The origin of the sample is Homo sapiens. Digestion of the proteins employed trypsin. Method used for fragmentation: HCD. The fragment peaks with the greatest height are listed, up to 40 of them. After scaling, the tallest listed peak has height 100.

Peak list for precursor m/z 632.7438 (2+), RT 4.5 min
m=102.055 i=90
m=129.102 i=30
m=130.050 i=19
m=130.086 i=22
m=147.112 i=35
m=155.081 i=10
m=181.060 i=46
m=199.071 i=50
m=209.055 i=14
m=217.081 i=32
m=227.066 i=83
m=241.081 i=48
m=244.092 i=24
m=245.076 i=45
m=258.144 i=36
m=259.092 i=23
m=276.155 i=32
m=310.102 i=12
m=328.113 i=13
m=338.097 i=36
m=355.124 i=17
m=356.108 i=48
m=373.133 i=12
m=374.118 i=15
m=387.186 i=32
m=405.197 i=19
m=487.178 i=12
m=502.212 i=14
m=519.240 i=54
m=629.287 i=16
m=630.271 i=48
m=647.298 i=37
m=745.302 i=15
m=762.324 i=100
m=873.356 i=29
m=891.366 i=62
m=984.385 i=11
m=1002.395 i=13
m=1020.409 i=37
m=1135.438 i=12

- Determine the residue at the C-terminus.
  It is lysine (K).

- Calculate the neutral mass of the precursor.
  1263.473 Da, the result of (m/z minus 1.00728) times 2.

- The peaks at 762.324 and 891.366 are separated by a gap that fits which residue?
  Observed 129.042, residue mass 129.043, matched to glutamate (E).

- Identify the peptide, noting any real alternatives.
  * EDEEDQNEEK	0.99

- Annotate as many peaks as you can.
  102.06 a1; 129.10 y1-H2O; 130.09 y1-NH3; 147.11 y1; 217.08 a2; 227.07 b2-H2O; 241.08 internal EE-H2O; 244.09 internal DQ; 245.08 b2; 258.14 y2-H2O; 259.09 internal EE; 276.16 y2; 355.12 internal EDQ-H2O; 356.11 b3-H2O; 373.13 internal EDQ; 374.12 b3; 387.19 y3-H2O; 405.20 y3; 487.18 internal EDQN; 502.21 y4-NH3; 519.24 y4; 629.29 y5-H2O; 630.27 y5-NH3; 647.30 y5; 745.30 y6-NH3; 762.32 y6; 873.36 y7-H2O; 891.37 y7; 1002.40 y8-H2O; 1020.41 y8; 1135.44 y9

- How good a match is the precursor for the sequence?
  Against the calculated m/z of 632.7442, the error is -0.7 ppm.

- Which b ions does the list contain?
  b2 and b3.

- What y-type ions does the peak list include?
  y1, y2, y3, y4, y5, y6, y7, y8 and y9.

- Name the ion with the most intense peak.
  The ion y6 accounts for m/z 762.324: the last 6 residues (DQNEEK), charge 1+.